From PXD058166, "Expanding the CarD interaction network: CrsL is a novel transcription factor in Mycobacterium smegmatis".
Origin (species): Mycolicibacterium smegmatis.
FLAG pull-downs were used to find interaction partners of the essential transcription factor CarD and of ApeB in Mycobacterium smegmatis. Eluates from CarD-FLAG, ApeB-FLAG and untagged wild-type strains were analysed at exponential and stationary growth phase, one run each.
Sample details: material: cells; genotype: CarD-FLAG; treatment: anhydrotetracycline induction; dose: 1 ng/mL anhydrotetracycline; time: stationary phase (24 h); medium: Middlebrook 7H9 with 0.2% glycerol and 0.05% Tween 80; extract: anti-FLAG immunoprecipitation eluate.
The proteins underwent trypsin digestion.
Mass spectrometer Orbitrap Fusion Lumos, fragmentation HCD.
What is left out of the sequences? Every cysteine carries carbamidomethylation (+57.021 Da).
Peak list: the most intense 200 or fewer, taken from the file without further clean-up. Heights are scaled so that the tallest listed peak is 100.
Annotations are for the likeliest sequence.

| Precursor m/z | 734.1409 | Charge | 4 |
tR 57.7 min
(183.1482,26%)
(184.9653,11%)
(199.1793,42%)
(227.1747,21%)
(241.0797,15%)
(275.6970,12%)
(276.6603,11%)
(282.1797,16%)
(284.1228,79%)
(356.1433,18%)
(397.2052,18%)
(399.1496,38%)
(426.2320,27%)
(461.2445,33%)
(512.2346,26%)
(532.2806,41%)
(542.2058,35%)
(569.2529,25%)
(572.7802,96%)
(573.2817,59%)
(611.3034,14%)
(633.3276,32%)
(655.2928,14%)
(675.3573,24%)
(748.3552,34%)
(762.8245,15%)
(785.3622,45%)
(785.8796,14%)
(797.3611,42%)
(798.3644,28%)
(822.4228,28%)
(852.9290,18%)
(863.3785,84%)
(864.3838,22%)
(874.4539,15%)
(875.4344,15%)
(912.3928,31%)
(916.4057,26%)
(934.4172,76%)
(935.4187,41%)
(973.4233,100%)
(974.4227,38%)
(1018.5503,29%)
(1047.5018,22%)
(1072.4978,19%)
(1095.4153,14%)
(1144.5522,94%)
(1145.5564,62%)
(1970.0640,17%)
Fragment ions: y8^2+ at 461.2445, y6 at 675.3573, y7 at 822.4228, b16^2+ at 874.4539, y24^3+ at 875.4344, y9 at 1018.5503
Proposed peptide: VIPHGLTAELDRGTWTPAPVFGMIAQR (about even)
Precursor neutral mass: 2932.534 Da